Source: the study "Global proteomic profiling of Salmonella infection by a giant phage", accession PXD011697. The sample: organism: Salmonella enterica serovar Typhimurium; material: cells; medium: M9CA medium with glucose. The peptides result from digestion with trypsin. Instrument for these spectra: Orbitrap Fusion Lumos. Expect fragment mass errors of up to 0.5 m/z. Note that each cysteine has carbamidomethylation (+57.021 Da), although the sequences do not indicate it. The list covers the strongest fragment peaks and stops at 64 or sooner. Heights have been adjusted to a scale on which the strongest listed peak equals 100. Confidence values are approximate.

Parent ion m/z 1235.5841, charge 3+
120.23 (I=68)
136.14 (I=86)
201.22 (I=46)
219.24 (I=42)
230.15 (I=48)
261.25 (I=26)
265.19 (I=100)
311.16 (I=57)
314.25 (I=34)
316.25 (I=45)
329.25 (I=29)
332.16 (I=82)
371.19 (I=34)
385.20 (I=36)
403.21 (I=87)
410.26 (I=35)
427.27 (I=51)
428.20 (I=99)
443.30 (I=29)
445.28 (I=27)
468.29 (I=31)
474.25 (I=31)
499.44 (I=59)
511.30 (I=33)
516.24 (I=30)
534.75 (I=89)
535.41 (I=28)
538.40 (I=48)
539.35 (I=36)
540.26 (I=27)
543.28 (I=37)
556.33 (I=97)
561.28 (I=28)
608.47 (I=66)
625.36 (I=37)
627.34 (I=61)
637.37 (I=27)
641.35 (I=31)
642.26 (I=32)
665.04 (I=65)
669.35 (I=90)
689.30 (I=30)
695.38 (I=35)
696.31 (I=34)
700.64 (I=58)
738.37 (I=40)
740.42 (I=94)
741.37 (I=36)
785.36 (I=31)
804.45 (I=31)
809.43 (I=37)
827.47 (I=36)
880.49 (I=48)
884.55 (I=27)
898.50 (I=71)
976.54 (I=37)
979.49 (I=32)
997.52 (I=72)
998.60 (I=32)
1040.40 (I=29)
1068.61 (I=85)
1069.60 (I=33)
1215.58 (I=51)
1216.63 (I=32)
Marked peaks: y2+ +M(ox)V (265.19), y3+ +Y (428.20), y6+ +GGM(ox) (689.30), b5+ (427.27), b6+ +E (556.33), b7+ +I (669.35), b8+ +A (740.42), b9+ +S (827.47), b10+ +A (898.50), b11+ +V (997.52), b12+ +A (1068.61), b13+ +F (1215.58), y7-H2O+ (785.36), b9-H2O+ (809.43), b10-H2O+ (880.49), b5-NH3+ or y3-H2O+ (410.26), immonium F (120.23), immonium Y (136.14), b8+ M+1 (741.37), b11+ M+1 (998.60), b12+ M+1 (1069.60), b13+ M+1 (1216.63)
Best hit: LGGAQEIASAVAFLASDEASYITGETLHVNGGM(ox)YM(ox)V
ID confidence: 90%
Formula: C161H250N40O56S2; Mass error: -2.2 ppm; Intensity explained: 43%; Order taken from the database: L1-Q5, L14-N30, G31-M33, M35-V36